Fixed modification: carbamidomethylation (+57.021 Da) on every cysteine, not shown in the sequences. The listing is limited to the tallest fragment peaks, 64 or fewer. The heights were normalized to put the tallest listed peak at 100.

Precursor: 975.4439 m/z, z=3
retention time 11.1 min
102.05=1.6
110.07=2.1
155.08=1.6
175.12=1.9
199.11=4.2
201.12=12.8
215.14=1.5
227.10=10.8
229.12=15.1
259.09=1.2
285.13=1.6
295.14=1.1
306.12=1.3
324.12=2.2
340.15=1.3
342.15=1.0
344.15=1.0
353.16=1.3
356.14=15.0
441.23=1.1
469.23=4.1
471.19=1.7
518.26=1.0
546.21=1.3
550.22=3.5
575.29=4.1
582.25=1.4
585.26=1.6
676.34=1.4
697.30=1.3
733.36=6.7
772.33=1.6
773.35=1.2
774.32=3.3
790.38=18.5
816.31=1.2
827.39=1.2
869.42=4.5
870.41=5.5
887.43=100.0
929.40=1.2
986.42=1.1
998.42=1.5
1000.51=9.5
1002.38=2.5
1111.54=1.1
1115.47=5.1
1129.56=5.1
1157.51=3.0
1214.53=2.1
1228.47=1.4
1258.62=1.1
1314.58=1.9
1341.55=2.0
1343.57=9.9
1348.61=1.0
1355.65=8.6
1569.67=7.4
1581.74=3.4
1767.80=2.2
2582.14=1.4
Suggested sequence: VELDDSDVFHGEPEPEELPGGTGSQQR, 0.99
Modifications: none
Molecular formula: C123H186N34O49
Calculated monoisotopic mass: 2923.3108 Da
Precursor mass error: -0.3 ppm
Intensity explained: 87%
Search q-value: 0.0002
Precursor neutral mass: 2923.310 Da
Order not shown by the fragments: V1-E2, L3-D7, V8-H10, P13-E14, S24-Q26
Peak identities:
102.05=1.6 immonium E
110.07=2.1 immonium H
155.08=1.6 int. PG
175.12=1.9 y1
199.11=4.2 int. EP-28
201.12=12.8 a2
215.14=1.5 none
227.10=10.8 int. EP
229.12=15.1 b2
259.09=1.2 int. EE
285.13=1.6 int. FH
295.14=1.1 none
306.12=1.3 none
324.12=2.2 none
340.15=1.3 none
342.15=1.0 int. FHG
344.15=1.0 int. LDD
353.16=1.3 none
356.14=15.0 int. EPE
441.23=1.1 none
469.23=4.1 int. PEEL
471.19=1.7 none
518.26=1.0 y4
546.21=1.3 none
550.22=3.5 none
575.29=4.1 y5
582.25=1.4 none
585.26=1.6 none
676.34=1.4 y6
697.30=1.3 none
733.36=6.7 y7
772.33=1.6 none
773.35=1.2 y8-17
774.32=3.3 b7
790.38=18.5 y8
816.31=1.2 none
827.39=1.2 none
869.42=4.5 y9-18
870.41=5.5 y9-17
887.43=100.0 y9
929.40=1.2 none
986.42=1.1 none
998.42=1.5 none
1000.51=9.5 y10
1002.38=2.5 none
1111.54=1.1 y11-18
1115.47=5.1 none
1129.56=5.1 y11
1157.51=3.0 b10
1214.53=2.1 b11
1228.47=1.4 none
1258.62=1.1 y12
1314.58=1.9 none
1341.55=2.0 none
1343.57=9.9 b12
1348.61=1.0 y25^2
1355.65=8.6 y13
1569.67=7.4 b14
1581.74=3.4 y15
1767.80=2.2 y17
2582.14=1.4 none

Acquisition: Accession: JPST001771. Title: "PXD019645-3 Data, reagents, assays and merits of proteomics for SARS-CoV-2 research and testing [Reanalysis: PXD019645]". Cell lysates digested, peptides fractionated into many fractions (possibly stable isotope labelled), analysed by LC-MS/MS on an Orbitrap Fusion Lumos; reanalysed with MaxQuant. Experimental condition: material: cells. Proteins were cut into peptides with trypsin. Acquisition instrument: Orbitrap Fusion Lumos.